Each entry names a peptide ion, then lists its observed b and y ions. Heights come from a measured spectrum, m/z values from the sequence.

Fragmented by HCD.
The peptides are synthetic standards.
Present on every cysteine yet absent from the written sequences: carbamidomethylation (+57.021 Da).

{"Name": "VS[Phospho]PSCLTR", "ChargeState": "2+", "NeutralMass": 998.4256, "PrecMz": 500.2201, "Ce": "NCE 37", "mz": [175.1190, 267.0740, 276.1666, 367.1867, 389.2507, 549.2814, 636.3134, 733.3661], "abundance": [330, 80, 140, 130, 140, 340, 999, 410], "ion": ["y1", "b2", "y2", "y6²⁺", "y3", "y4", "y5", "y6"]}

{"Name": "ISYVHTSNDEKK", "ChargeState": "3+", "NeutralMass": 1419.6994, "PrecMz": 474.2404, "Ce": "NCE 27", "mz": [147.1128, 201.1234, 275.2078, 404.2504, 479.7331, 529.2673, 610.7990, 654.3149, 720.3522, 821.4000, 958.4589], "abundance": [40, 70, 40, 30, 160, 80, 280, 999, 30, 60, 40], "ion": ["y1", "b2", "y2", "y3", "y8²⁺", "y9²⁺", "y10²⁺", "y11²⁺", "y6", "y7", "y8"]}

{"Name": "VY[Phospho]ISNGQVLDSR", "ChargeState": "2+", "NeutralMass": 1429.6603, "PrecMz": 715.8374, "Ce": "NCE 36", "mz": [175.1190, 262.1510, 343.1053, 377.1779, 456.1894, 490.2620, 543.2214, 589.3304, 714.2858, 717.3890, 774.4105, 888.4534, 941.4128, 975.4854, 1088.5695, 1331.5991], "abundance": [70, 599, 999, 100, 130, 110, 30, 100, 20, 40, 220, 170, 10, 519, 340, 40], "ion": ["y1", "y2", "b2", "y3", "b3", "y4", "b4", "y5", "b6", "y6", "y7", "y8", "b8", "y9", "y10", "y11"]}

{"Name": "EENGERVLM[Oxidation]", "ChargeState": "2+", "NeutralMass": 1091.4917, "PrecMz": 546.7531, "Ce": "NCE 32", "mz": [166.0532, 259.0925, 279.1373, 378.2057, 417.7105, 534.3068, 663.3494, 715.3005, 720.3709, 814.3690, 834.4138, 927.4531, 963.4564], "abundance": [999, 130, 290, 20, 20, 200, 110, 50, 360, 60, 430, 90, 30], "ion": ["y1", "b2", "y2", "y3", "y7²⁺", "y4", "y5", "b6", "y6", "b7", "y7", "b8", "y8"]}

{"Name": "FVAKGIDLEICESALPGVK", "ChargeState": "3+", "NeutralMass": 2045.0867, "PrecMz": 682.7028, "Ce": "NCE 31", "mz": [147.1128, 246.1812, 247.1441, 303.2027, 318.1812, 366.2080, 400.2554, 422.7500, 446.2762, 480.7446, 487.2713, 503.2976, 513.3395, 537.2866, 584.3766, 616.3817, 671.4086, 731.4086, 800.4512, 844.4927, 900.4822, 900.9637, 960.4819, 973.5353, 1073.5659, 1086.6194, 1202.6085, 1246.6500], "abundance": [70, 40, 100, 30, 30, 20, 999, 20, 30, 170, 90, 20, 150, 50, 140, 70, 470, 140, 470, 160, 20, 30, 559, 589, 110, 160, 20, 20], "ion": ["y1", "y2", "b2", "y3", "b3", "b7²⁺", "y4", "b8²⁺", "b4", "y9²⁺", "b9²⁺", "b5", "y5", "y10²⁺", "y6", "b6", "y7", "b7", "y8", "b8", "y17²⁺", "b17²⁺", "y9", "b9", "y10", "b10", "y11", "b11"]}